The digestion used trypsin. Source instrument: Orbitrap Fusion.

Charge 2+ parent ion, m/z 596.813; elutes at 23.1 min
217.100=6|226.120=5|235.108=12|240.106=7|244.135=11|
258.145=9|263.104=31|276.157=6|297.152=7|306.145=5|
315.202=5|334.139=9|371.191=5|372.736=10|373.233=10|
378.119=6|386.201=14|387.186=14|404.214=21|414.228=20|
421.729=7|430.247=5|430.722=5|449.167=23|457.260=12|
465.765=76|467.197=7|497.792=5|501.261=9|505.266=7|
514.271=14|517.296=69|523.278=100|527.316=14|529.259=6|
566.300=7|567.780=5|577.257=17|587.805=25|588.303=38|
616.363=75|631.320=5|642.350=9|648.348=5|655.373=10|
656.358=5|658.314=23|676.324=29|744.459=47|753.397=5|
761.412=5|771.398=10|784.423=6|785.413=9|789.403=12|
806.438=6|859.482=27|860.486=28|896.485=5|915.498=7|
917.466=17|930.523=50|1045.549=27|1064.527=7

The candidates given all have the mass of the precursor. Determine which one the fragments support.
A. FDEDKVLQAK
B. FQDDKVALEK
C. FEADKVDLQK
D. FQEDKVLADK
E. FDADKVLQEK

The peptide is FDADKVLQEK (E). b and y ions matched: 5 for A, 4 for B, 2 for C, 3 for D and 19 for E.

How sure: near certain, 99%
Explained peaks:
- 276.157: y2 +EK
- 404.214: y3 +Q
- 517.296: y4 +L
- 616.363: y5 +V
- 744.459: y6 +K
- 372.736: y6^2
- 859.482: y7 +D
- 430.247: y7^2
- 930.523: y8 +A
- 465.765: y8^2
- 1045.549: y9 +D
- 523.278: y9^2
- 263.104: b2 +FD
- 334.139: b3 +A
- 449.167: b4 +D
- 577.257: b5 +K
- 676.324: b6 +V
- 789.403: b7 +L
- 917.466: b8 +Q
- 258.145: y2-18
- 386.201: y3-18
- 387.186: y3-17
- 421.729: y7-17^2
- 457.260: y8-17^2
- 514.271: y9-18^2
- 658.314: b6-18
- 771.398: b7-18
- 235.108: a2
- 306.145: a3
- 761.412: a7
- 587.805: p-18^2
- 588.303: p-17^2
- 371.191: internal-LQE
- 860.486: y7 13C